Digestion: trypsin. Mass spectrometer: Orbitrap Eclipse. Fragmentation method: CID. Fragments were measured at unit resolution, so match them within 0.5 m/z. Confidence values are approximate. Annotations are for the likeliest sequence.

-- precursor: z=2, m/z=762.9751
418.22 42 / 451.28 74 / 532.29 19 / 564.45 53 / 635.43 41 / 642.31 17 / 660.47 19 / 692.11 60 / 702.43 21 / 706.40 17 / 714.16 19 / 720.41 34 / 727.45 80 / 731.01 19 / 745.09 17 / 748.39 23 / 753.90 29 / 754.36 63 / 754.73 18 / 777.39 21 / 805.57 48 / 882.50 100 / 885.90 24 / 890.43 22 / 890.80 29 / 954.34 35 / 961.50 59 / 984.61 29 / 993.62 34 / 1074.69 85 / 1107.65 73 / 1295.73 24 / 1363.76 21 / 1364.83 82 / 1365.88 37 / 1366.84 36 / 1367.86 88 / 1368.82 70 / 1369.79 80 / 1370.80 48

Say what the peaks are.
451.28 y1 +K[+304.2071]; 564.45 y2 +L; 635.43 y3 +A; 748.39 y4 +L; 805.57 y5 +G; 993.62 y7 +GM; 1107.65 y8 +N; 418.22 b1 +[+304.2071]-L; 532.29 b2 +N; 720.41 b4 +GM; 777.39 b5 +G; 890.43 b6 +L; 961.50 b7 +A; 1074.69 b8 +L; 702.43 b4-H2O; 754.36 precursor-H2O 2+

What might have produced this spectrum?
[+304.2071]-LNGMGLALK[+304.2071], 99%

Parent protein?
DNA-directed RNA polymerase subunit alpha (rpoA, A0A291QDG2), residues 301 to 309.

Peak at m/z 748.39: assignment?
You are looking at y4 at m/z 748.39, which corresponds to the last 4 residues (LALK), charge 1+.

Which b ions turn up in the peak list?
b1, b2, b4, b5, b6, b7 and b8.

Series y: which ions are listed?
y1, y2, y3, y4, y5, y7 and y8.